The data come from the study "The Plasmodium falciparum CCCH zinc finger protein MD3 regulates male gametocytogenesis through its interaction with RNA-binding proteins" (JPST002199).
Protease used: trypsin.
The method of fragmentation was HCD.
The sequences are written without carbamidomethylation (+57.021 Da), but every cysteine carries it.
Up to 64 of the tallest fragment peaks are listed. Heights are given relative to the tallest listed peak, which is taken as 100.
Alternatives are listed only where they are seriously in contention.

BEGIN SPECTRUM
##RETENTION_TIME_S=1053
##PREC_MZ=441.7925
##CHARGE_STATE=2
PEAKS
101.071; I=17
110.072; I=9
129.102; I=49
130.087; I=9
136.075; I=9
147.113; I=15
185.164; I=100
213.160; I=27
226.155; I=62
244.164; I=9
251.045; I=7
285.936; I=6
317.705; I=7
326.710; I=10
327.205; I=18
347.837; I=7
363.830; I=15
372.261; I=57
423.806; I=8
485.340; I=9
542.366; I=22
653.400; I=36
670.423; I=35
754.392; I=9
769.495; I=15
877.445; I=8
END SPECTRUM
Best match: LVQGLPKK
Probability correct: 0.99
Mods: none
Chemical formula: C41H75N11O10
Calculated monoisotopic mass: 881.5698 Da
Share of listed intensity explained: 82%
Backbone bonds with an ion: 6 of 7
Order not fixed by the main ion series: P6-K7
Assigned peaks:
Q immonium 101.07
y1-H2O 129.10
y1-NH3 130.09
y1 147.11
a2 185.16
b2 213.16
internal-PK 226.16
y6-NH3²⁺ 327.21
y3 372.26
y4 485.34
y5 542.37
y6-NH3 653.40
y6 670.42
y7 769.50